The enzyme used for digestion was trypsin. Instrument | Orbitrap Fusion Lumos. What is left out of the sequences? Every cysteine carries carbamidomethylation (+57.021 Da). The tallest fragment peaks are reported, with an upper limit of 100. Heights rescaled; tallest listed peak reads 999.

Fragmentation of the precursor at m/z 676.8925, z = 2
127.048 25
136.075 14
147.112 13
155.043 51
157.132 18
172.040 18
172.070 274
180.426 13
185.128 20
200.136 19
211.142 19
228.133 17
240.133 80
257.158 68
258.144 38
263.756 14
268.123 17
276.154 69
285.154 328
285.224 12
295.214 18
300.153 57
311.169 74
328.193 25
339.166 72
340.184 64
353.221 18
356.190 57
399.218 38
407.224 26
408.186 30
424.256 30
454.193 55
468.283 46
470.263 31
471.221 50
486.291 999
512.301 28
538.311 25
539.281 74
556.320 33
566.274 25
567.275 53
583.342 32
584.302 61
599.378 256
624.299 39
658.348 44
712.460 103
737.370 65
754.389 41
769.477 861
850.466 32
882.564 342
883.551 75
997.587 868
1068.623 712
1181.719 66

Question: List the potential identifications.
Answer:
  GNLADLGLLPIEK	confident

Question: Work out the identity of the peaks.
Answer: 147.112 y1; 155.043 b2-NH3; 157.132 internal-LA-CO; 172.070 b2; 185.128 internal-LA; 211.142 internal-LP; 228.133 internal-NL; 257.158 a3; 258.144 y2-H2O; 268.123 b3-NH3; 276.154 y2; 285.154 b3; 300.153 internal-LAD; 339.166 b4-NH3; 340.184 internal-PIE; 356.190 b4; 454.193 b5-NH3; 468.283 y4-H2O; 471.221 b5; 486.291 y4; 567.275 b6-NH3; 584.302 b6; 599.378 y5; 624.299 b7-NH3; 712.460 y6; 737.370 b8-NH3; 769.477 y7; 850.466 b9-NH3; 882.564 y8; 997.587 y9; 1068.623 y10; 1181.719 y11

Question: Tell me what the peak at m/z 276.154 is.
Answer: The ion at m/z 276.154 is y2, corresponding to the last 2 residues (EK), charge 1+.

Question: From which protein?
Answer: RE07815p (Ugt317A1, Q9W228), residues 93 to 105.